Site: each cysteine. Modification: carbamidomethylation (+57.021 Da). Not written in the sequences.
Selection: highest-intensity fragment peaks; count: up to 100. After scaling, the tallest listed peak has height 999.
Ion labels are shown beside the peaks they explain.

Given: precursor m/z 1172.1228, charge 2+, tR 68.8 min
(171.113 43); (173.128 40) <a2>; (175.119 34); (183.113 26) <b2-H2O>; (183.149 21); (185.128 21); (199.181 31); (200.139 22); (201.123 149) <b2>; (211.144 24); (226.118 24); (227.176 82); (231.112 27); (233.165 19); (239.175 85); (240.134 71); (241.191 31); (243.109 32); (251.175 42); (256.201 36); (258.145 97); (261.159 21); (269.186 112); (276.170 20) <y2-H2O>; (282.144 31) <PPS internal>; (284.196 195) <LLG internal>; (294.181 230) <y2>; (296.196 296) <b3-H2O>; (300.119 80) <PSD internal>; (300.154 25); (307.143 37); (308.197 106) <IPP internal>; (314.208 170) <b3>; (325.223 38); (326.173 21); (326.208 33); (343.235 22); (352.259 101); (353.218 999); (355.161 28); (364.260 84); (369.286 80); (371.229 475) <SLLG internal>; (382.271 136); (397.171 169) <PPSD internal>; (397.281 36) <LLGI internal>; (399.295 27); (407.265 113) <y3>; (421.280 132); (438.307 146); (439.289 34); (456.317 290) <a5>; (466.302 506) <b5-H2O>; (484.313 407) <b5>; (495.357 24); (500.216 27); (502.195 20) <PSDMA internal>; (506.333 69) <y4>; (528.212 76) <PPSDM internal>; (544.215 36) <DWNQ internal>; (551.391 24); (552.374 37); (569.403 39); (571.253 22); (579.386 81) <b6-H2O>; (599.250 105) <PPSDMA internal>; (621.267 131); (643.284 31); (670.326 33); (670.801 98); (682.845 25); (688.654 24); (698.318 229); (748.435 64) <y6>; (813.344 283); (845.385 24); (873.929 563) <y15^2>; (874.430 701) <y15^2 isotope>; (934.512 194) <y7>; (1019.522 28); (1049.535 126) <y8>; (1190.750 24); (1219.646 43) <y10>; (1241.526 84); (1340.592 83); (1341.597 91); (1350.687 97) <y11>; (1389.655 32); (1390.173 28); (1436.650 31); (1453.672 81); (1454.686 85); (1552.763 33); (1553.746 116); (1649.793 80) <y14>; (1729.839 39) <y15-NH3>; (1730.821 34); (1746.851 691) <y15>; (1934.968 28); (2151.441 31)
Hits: {"ISLLGIPPSDMAVDWNQVIFK": "95%"}
PTMs: none
Calculated monoisotopic mass: 2342.2344 Da
Mass error: -1.4 ppm
Share of listed intensity explained: 57%
Bond coverage: 13 of 20
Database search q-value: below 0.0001
From protein: L-threonine 3-dehydrogenase (tdh, B6ESA4)
Protein positions: 261-281
Species: Aliivibrio salmonicida
Observed mass: 2342.231 Da
Residues the ladder does not order: I1-S2, L4-G5, P8-D10, A12-V13, N16-Q17, F20-K21

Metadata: In terms of species, the sample is from Aliivibrio salmonicida LFI1238. Proteolysis: trypsin. How were the spectra acquired? On Q Exactive, using HCD.